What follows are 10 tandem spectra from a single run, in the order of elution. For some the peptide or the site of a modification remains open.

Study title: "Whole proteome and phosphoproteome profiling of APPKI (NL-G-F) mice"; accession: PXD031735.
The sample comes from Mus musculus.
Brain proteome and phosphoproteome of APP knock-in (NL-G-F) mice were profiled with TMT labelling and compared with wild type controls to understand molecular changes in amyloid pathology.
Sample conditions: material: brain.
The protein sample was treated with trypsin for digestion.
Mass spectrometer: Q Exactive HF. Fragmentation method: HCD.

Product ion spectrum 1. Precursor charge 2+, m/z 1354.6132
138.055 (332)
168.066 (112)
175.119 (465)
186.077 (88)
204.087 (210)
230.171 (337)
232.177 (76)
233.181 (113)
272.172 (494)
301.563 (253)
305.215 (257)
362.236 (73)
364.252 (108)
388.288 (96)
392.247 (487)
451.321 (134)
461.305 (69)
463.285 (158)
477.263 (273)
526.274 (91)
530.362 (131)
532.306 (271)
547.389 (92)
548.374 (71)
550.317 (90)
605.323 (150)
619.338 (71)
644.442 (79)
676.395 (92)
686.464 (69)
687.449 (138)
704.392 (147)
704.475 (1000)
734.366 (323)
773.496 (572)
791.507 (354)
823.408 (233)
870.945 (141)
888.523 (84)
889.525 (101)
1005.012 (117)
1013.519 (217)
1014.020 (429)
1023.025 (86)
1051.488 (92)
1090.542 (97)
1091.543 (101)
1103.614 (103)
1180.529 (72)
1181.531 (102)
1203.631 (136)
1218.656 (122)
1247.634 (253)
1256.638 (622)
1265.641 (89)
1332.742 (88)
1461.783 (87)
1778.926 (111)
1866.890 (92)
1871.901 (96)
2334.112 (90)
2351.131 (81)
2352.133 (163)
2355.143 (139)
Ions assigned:
- 175.12: y1+
- 305.22: intact tag
- 364.25: a1+
- 392.25: b1+
- 463.29: b2+
- 532.31: b3-H2O+
- 550.32: b3+
- 619.34: b4-H3PO4+
- 686.46: y3-H2O+
- 687.45: y3-NH3+
- 704.48: y3+
- 734.37: b5-H3PO4+
- 773.50: y4-H3PO4+
- 888.52: y5-H3PO4+
- 889.53: y5-H3PO4+ iso1
- 1051.49: b8-H3PO4+
- 1103.61: y7-H3PO4+
- 1180.53: b9-H3PO4+
- 1181.53: b9-H3PO4+ iso1
Likeliest peptide: [TMTpro]-SASS[Phospho]DTSEELNSQDS[Phospho]PK[TMTpro]R via the M+2 peak [0.65]; or [TMTpro]-SASSDT[Phospho]SEELNSQDS[Phospho]PK[TMTpro]R via the M+2 peak [0.10]; or [TMTpro]-SASS[Phospho]DTSEELNS[Phospho]QDSPK[TMTpro]R via the M+2 peak [0.05]
Positional isomers that this scan does not fully resolve.

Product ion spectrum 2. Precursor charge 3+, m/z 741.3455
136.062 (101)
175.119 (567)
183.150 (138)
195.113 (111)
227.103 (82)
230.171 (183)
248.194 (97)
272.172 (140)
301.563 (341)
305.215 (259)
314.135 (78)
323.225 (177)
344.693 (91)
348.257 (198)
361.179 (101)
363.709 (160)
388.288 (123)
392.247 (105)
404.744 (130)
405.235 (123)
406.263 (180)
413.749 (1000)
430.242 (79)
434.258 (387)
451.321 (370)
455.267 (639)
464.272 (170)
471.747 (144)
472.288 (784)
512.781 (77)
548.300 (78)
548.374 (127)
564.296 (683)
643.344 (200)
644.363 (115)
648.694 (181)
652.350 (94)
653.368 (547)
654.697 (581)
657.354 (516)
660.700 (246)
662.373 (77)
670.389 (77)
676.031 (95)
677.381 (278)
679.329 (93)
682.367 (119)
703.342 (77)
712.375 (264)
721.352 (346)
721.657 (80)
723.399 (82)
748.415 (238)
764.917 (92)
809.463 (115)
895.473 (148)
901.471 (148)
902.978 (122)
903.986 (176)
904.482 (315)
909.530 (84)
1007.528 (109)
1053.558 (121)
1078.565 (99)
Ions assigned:
- 175.12: y1+
- 272.17: y2+
- 305.22: intact tag
- 404.74: y6-H2O++
- 405.24: y6-NH3++
- 406.26: a1+
- 413.75: y6++
- 434.26: b1+
- 455.27: y7-H3PO4++
- 809.46: y6-NH3+
- 909.53: y7-H3PO4+
- 1007.53: y7+
- 1078.57: y8+
Likeliest peptide: [TMTpro]-ET[Phospho]APPS[Phospho]PAT[Phospho]LERRPR [0.30]

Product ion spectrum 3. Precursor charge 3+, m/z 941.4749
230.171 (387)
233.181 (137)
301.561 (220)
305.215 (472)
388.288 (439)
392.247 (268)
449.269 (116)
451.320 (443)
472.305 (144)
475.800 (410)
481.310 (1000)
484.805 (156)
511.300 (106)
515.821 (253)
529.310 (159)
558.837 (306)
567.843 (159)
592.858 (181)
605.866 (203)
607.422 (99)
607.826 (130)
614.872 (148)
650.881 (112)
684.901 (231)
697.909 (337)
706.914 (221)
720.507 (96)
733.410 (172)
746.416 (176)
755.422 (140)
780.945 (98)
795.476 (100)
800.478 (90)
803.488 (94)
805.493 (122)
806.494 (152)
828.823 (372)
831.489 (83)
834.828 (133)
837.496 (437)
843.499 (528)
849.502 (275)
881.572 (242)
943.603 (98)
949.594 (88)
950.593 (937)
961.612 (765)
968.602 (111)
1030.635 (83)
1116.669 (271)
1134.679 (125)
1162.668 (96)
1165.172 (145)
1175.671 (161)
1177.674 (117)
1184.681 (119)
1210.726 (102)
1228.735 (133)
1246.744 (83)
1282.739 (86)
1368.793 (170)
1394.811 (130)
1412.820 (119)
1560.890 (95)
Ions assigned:
- 305.22: intact tag
- 392.25: b1+
- 449.27: b2+
- 451.32: y1+
- 472.31: y6-H2O++
- 475.80: b4-H3PO4++
- 481.31: y6++
- 511.30: int(PGSLR)
- 515.82: y7-H3PO4++
- 607.42: y2+
- 607.83: b6-H3PO4++
- 614.87: y9-H3PO4++
- 706.91: y11-H3PO4++
- 720.51: y3+
- 881.57: b3+
- 943.60: y6-H2O+
- 950.59: b4-H3PO4+
- 961.61: y6+
- 1030.64: y7-H3PO4+
- 1228.74: y9-H3PO4+
- 1412.82: y11-H3PO4+
Likeliest peptide: [TMTpro]-SGK[TMTpro]S[Phospho]PS[Phospho]PSPTS[Phospho]PGSLRK[TMTpro] [0.70]; or [TMTpro]-SGK[TMTpro]SPS[Phospho]PS[Phospho]PTS[Phospho]PGSLRK[TMTpro] [0.20]
Positional isomers that this scan does not fully resolve.

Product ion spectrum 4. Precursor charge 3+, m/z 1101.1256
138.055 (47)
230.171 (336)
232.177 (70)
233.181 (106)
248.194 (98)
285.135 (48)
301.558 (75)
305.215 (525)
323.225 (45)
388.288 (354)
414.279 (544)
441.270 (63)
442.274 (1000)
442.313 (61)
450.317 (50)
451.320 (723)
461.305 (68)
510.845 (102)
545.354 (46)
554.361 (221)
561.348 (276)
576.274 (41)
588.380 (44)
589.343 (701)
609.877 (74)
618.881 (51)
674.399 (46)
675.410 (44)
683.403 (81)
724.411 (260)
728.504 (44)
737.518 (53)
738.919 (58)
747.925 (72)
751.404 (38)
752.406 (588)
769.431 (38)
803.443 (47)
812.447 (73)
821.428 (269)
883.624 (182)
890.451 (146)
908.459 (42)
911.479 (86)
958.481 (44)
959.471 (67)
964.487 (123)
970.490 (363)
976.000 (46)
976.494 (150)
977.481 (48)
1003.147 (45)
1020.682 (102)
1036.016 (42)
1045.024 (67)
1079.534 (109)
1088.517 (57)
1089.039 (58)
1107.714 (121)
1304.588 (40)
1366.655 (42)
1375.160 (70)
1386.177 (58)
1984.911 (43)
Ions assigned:
- 305.22: intact tag
- 414.28: a1+
- 442.27: b1+
- 442.31: y2++
- 451.32: y1+
- 510.85: y3++
- 545.35: y4-H2O++
- 554.36: y4++
- 561.35: a2+
- 589.34: b2+
- 609.88: y5-H2O++
- 618.88: y5++
- 674.40: y6-H2O++
- 683.40: y6++
- 724.41: a3+
- 738.92: y7-H2O++
- 747.93: y7++
- 752.41: b3+
- 803.44: y8-H2O++
- 812.45: y8++
- 821.43: b4-H3PO4+
- 883.62: y2+
- 911.48: y10-H3PO4++
- 976.00: y11-H3PO4++
- 1020.68: y3+
- 1107.71: y4+
Likeliest peptide: [TMTpro]-HFYS[Phospho]S[Phospho]S[Phospho]ES[Phospho]EEEEESHK[TMTpro]K[TMTpro] [0.85]
Modified residues: a TMTpro tag on the N-terminus, phosphorylation on S4, phosphorylation on S5, phosphorylation on S6, phosphorylation on S8, a TMTpro tag on K16 and a TMTpro tag on K17 | Chemical formula: C111[13C]21H204N26[15N]6O57P4 | Calculated monoisotopic mass: 3300.3525 Da

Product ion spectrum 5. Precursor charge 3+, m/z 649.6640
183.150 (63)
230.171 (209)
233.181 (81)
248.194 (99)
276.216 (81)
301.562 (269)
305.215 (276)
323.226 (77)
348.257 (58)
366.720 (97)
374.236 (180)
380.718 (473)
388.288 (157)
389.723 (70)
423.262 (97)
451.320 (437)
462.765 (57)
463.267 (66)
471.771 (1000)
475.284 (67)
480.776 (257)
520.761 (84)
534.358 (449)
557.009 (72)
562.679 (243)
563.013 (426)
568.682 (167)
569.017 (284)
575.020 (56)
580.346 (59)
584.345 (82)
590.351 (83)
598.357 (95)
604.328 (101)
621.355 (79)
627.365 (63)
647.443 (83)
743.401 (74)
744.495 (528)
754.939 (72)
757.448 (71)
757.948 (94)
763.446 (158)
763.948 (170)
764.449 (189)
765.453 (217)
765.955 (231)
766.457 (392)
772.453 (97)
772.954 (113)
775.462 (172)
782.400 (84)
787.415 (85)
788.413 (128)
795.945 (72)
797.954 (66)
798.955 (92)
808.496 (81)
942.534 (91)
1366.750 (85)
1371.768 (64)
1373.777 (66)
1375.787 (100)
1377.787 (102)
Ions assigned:
- 305.22: intact tag
- 380.72: b4-H3PO4++
- 451.32: y1+
- 475.28: b2-H3PO4+
- 520.76: b6-H3PO4++
- 534.36: y2-CH4SO+
- 580.35: y2-H2O+
- 598.36: y2+
- 604.33: b3-H3PO4+
- 647.44: y3-CH4SO+
- 744.50: y4-CH4SO+
- 808.50: y4+
Likeliest peptide: [TMTpro]-S[Phospho]TERLS[Phospho]PLM[Oxidation]K[TMTpro] via the M+1 peak [0.70]; or [TMTpro]-ST[Phospho]ERLS[Phospho]PLM[Oxidation]K[TMTpro] via the M+1 peak [0.15]
Positional isomers that this scan does not fully resolve.

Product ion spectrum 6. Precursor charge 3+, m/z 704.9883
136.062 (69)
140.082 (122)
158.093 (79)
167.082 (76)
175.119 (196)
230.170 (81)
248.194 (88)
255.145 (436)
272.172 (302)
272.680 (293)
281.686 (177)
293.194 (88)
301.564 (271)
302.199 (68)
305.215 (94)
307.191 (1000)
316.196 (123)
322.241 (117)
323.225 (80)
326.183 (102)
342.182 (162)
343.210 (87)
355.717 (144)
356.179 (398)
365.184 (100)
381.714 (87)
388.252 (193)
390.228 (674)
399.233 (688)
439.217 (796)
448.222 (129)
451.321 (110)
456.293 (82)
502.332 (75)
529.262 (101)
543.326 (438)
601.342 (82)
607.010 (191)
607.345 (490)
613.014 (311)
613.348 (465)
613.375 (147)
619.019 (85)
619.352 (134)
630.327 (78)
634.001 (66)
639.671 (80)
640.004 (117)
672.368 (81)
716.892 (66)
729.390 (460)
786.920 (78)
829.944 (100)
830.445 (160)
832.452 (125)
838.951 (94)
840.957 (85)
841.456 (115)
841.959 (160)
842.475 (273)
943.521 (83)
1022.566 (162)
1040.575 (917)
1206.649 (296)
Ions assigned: no assignments
Likeliest peptide: unassigned

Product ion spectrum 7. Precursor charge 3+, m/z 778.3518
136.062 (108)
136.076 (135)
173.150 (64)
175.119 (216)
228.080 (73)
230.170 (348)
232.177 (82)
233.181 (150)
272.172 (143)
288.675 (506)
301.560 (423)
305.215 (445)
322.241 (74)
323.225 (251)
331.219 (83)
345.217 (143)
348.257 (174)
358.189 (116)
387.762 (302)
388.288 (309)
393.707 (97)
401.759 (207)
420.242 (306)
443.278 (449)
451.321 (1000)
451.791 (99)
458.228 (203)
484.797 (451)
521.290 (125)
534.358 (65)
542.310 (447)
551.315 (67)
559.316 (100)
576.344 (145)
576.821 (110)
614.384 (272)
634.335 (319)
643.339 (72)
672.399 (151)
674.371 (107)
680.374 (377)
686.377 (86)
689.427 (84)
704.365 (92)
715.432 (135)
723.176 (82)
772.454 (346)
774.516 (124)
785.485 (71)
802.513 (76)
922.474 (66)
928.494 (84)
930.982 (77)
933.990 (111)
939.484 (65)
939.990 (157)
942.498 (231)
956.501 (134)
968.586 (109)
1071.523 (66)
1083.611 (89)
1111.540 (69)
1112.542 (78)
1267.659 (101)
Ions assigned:
- 136.08: immonium Y
- 288.68: b2++
- 305.22: intact tag
- 345.22: b3++
- 401.76: b4++
- 420.24: b1+
- 443.28: b5-H3PO4++
- 451.32: y1+
- 559.32: b2-NH3+
- 576.34: b2+
- 614.38: y2+
- 672.40: b3-NH3+
- 689.43: b3+
- 715.43: y3+
- 772.45: y4+
- 774.52: a4+
- 785.49: b4-NH3+
- 802.51: b4+
- 956.50: y6-H3PO4+
- 1071.52: y7-H3PO4+
Likeliest peptide: [TMTpro]-DRLIT[Phospho]T[Phospho]DS[Phospho]DGTYK[TMTpro] [0.99]
Modified residues: a TMTpro tag on the N-terminus, phosphorylation on T5, phosphorylation on T6, phosphorylation on S8 and a TMTpro tag on K13 | Chemical formula: C78[13C]14H154N19[15N]4O40P3 | Calculated monoisotopic mass: 2332.0287 Da

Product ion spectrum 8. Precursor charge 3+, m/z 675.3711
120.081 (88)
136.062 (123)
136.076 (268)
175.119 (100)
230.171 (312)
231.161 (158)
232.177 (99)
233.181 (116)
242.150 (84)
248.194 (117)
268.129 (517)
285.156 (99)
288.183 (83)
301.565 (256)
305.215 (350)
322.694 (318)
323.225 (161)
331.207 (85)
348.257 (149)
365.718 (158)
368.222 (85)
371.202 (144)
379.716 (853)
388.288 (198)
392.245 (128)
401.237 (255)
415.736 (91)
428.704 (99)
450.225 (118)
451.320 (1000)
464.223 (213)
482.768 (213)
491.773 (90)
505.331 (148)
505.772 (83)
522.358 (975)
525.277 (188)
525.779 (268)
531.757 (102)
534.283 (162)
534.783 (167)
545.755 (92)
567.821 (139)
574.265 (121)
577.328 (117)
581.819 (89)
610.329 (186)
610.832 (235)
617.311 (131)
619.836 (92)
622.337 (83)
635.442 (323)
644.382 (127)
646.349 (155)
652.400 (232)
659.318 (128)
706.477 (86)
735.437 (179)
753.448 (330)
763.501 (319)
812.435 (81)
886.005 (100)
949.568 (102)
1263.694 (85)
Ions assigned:
- 136.08: immonium Y
- 231.16: b1++
- 242.15: int(IGA)
- 288.18: b2++
- 305.22: intact tag
- 322.69: b3-H3PO4++
- 379.72: b4-H3PO4++
- 428.70: b4++
- 451.32: y1+
- 464.22: b5++
- 505.33: y2-NH3+
- 522.36: y2+
- 525.28: b7-H3PO4++
- 525.78: b7-H3PO4++ iso1
- 545.76: b6++
- 574.27: b7++
- 581.82: b8-H3PO4++
- 610.33: b9-H3PO4++
- 610.83: b9-H3PO4++ iso1
- 635.44: y3+
- 644.38: b3-H3PO4+
- 659.32: b9++
- 706.48: y4+
- 763.50: y5+
Likeliest peptide: [TMTpro]-RNS[Phospho]NAYGIGALAK[TMTpro] via the M+1 peak [0.95]
Modified residues: a TMTpro tag on the N-terminus, phosphorylation on S3 and a TMTpro tag on K13 | Chemical formula: C73[13C]14H146N21[15N]4O27P | Calculated monoisotopic mass: 2022.0909 Da

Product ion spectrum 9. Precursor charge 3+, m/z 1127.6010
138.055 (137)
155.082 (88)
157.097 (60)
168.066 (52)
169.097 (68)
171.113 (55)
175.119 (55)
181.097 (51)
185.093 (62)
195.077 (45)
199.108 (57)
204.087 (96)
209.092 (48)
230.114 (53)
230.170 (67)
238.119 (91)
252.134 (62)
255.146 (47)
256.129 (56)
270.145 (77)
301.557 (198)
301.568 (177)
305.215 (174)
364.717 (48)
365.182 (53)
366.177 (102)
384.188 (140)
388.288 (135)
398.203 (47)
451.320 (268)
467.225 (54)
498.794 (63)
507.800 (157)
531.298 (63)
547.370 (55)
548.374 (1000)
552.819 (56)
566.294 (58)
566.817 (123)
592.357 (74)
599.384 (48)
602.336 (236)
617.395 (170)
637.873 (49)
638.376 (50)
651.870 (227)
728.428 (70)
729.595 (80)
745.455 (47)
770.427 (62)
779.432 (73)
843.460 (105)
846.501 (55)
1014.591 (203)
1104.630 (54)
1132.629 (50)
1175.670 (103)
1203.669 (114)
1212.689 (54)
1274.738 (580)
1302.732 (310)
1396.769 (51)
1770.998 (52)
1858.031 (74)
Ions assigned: no assignments
Likeliest peptide: unidentified

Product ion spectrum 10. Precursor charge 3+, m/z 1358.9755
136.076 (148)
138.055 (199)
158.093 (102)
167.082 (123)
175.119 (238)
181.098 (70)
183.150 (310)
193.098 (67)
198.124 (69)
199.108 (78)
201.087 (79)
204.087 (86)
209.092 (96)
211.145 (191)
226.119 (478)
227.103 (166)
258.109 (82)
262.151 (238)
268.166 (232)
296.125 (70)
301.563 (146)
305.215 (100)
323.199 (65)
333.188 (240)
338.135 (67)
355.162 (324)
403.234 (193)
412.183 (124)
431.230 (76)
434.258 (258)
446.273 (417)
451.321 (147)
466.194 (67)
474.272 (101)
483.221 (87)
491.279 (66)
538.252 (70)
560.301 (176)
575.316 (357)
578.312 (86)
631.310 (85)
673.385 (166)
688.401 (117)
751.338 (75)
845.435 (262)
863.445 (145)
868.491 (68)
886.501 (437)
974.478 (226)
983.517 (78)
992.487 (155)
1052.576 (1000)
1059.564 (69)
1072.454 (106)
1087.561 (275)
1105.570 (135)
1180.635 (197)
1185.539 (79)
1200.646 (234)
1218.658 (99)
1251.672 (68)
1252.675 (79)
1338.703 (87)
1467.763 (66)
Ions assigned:
- 136.08: immonium Y
- 158.09: y1-NH3+
- 175.12: y1+
- 181.10: int(PT-H2O)
- 183.15: int(LP-CO)
- 198.12: int(PQ-CO)
- 199.11: int(PT)
- 201.09: int(AE)
- 209.09: int(EP-H2O)
- 211.15: int(LP)
- 226.12: int(PQ)
- 227.10: int(EP)
- 258.11: int(QE)
- 262.15: y2+
- 268.17: int(PLG)
- 305.22: intact tag
- 333.19: y3+
- 355.16: int(EPQ)
- 412.18: int(PQEG)
- 434.26: b1+
- 446.27: y4+
- 483.22: int(PQEGA)
- 491.28: b2+
- 560.30: b3-H2O+
- 575.32: y5+
- 578.31: b3+
- 673.39: b4-H2O+
- 688.40: y6+
- 845.44: b6-H2O+
- 863.45: b6+
- 868.49: y8-H2O+
- 886.50: y8+
- 974.48: b7-H2O+
- 992.49: b7+
- 1052.58: y10-H3PO4+
- 1087.56: b8-H2O+
- 1105.57: b8+
- 1180.64: y12-H3PO4+
- 1200.65: b9-H2O+
- 1218.66: b9+
- 1251.67: y13-H3PO4+
- 1252.68: y13-H3PO4+ iso1
- 1338.70: y14-H3PO4+
Likeliest peptide: [TMTpro]-EGSLGDELLPLGY[Phospho]AEPEPQEGASAGAPS[Phospho]PTLELASR via the M+2 peak [0.80]; or [TMTpro]-EGSLGDELLPLGYAEPEPQEGAS[Phospho]AGAPS[Phospho]PTLELASR via the M+2 peak [0.10]; or [TMTpro]-EGS[Phospho]LGDELLPLGYAEPEPQEGASAGAPS[Phospho]PTLELASR via the M+2 peak [0.05]
Positional isomers that this scan does not fully resolve.